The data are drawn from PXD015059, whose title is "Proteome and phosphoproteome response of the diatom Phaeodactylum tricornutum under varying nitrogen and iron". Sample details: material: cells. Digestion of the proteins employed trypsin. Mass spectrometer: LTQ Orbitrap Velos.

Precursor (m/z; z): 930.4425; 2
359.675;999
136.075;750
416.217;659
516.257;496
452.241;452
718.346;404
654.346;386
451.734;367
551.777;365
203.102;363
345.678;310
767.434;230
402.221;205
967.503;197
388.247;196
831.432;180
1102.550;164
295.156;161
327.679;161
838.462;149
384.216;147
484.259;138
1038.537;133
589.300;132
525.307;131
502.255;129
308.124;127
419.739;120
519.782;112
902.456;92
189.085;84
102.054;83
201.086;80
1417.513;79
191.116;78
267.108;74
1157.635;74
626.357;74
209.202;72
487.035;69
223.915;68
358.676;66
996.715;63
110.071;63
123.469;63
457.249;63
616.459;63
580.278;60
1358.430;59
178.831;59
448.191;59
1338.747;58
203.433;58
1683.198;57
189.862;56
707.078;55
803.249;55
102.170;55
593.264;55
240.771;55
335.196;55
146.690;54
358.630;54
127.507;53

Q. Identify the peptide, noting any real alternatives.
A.
1. (itraq8)-M(ox)HEIAEAFTSGYSP	99%

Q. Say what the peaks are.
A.
203.102 y2
452.241 b1
589.300 b2
718.346 b3
831.432 b4
902.456 b5
1102.550 b7
551.777 b7^2
593.264 y6-H2O
525.307 b2-CH4SO
654.346 b3-CH4SO
767.434 b4-CH4SO
308.124 int SGY
102.054 imm(E)
110.071 imm(H)
136.075 imm(Y)

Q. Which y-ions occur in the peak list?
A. y2.

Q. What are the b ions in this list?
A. b1, b2, b3, b4, b5 and b7.